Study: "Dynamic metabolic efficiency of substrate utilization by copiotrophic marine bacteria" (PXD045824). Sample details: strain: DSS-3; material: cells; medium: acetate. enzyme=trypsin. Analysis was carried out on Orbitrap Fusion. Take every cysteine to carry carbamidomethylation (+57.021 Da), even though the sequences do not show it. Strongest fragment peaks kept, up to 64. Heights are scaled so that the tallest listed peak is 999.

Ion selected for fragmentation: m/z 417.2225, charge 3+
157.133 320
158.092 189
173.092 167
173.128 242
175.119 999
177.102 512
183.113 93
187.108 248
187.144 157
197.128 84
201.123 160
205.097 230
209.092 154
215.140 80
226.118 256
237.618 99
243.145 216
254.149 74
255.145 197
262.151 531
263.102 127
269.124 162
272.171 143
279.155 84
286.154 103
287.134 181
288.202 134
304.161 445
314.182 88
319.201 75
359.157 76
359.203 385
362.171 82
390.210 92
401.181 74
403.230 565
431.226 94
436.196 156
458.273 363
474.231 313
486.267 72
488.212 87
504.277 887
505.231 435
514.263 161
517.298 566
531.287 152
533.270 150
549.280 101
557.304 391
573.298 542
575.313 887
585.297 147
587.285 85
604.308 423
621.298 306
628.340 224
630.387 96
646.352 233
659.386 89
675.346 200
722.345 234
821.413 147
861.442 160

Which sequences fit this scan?
#1 NKFDVAATVER	99%

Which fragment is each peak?
158.092 (y1-NH3), 173.092 (int(AT)), 173.128 (int(TV-CO)), 175.119 (y1), 183.113 (int(TV-H2O)), 201.123 (int(TV)), 226.118 (b2-NH3), 243.145 (b2), 263.102 (int(FD)), 279.155 (y5-H2O^2+), 286.154 (y2-H2O), 287.134 (y2-NH3), 304.161 (y2), 362.171 (int(FDV)), 390.210 (b3), 403.230 (y3), 486.267 (y4-H2O), 488.212 (b4-NH3), 504.277 (y4), 557.304 (y5-H2O), 575.313 (y5), 587.285 (b5-NH3), 604.308 (b5), 628.340 (y6-H2O), 646.352 (y6), 675.346 (b6)

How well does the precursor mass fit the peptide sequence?
A theoretical m/z of 417.2227 puts the error at -0.5 ppm.